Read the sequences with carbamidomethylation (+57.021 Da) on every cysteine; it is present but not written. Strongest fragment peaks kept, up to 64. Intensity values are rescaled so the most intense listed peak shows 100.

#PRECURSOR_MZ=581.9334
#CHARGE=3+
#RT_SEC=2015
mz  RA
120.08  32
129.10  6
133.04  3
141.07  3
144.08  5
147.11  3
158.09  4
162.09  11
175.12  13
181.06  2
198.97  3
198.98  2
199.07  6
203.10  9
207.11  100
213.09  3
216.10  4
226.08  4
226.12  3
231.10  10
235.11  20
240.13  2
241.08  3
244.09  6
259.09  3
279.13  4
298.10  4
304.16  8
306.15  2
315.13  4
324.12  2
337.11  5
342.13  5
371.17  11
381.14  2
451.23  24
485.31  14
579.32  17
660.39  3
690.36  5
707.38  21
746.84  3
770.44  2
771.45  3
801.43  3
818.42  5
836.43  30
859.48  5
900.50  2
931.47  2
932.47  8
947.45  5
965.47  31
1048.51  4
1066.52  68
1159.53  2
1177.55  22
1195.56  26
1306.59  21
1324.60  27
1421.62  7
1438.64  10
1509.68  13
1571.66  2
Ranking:
1. SFANEETEEQKFER: high, 99%
Molecular formula: C74H110N20O29; Mass error: +2.1 ppm; Matched intensity: 82%; Cleavages seen: 12 of 13; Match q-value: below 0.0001; Neutral mass: 1742.778 Da
Fragment ions: immonium F = 120.08; y1-NH3+ = 158.09; y1+ = 175.12; int. ET-CO = 203.10; a2+ = 207.11; int. ET-H2O = 213.09; int. NE-CO = 216.10; int. NE-H2O = 226.08; y3++ = 226.12; int. ET = 231.10; b2+ = 235.11; int. EE-H2O = 241.08; int. NE = 244.09; int. EE = 259.09; y2+ = 304.16; b3+ = 306.15; int. ANE = 315.13; y3+ = 451.23; y4+ = 579.32; y5-NH3+ = 690.36; y5+ = 707.38; y12-NH3++ = 746.84; y6-H2O+ = 818.42; y6+ = 836.43; y7-H2O+ = 947.45; y7+ = 965.47; y8-H2O+ = 1048.51; y8+ = 1066.52; y9-H2O+ = 1177.55; y9+ = 1195.56; y10-H2O+ = 1306.59; y10+ = 1324.60; y11-NH3+ = 1421.62; y11+ = 1438.64; y12+ = 1509.68

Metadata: Recorded for this sample: organism: Treponema phagedenis; material: cell pellet. Proteins were cut into peptides with trypsin. Analysis was carried out on Q Exactive.